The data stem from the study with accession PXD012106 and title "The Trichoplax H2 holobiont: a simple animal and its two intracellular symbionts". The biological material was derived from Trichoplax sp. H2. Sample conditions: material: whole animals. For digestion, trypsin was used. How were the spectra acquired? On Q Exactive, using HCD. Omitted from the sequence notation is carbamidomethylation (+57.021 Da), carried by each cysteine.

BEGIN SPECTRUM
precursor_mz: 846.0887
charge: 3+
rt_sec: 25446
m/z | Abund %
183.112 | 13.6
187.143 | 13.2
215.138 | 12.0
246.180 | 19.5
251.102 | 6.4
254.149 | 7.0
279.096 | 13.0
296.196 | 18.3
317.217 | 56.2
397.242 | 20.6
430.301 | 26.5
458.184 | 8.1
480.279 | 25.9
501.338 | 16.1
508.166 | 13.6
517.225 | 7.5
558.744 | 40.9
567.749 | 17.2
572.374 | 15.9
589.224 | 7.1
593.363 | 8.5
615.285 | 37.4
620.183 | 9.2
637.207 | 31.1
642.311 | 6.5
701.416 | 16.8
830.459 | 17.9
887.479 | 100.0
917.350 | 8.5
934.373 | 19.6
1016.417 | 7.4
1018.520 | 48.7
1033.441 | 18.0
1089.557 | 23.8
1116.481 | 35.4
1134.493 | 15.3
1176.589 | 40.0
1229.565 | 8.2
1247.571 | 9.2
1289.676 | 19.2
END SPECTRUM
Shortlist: {"YDNDEPSLVTILSAMGEEAAIAVK": "confident, 99%"}
Elemental formula: C110H178N26O40S | Calculated mass: 2535.2414 Da | Intensity explained: 76% | Backbone bonds with an ion: 18 of 23 | Observed mass: 2535.244 Da
Peaks accounted for: 246.180 y2, 317.217 y3, 430.301 y4, 501.338 y5, 572.374 y6, 701.416 y7, 830.459 y8, 887.479 y9, 1018.520 y10, 1089.557 y11, 1176.589 y12, 1289.676 y13, 279.096 b2, 508.166 b4, 637.207 b5, 934.373 b8, 1033.441 b9, 1134.493 b10, 1247.571 b11, 620.183 b5-17, 917.350 b8-17, 1016.417 b9-17, 1116.481 b10-18, 1229.565 b11-18, 251.102 a2, 187.143 internal TI-28, 215.138 internal TI, 397.242 internal PSLV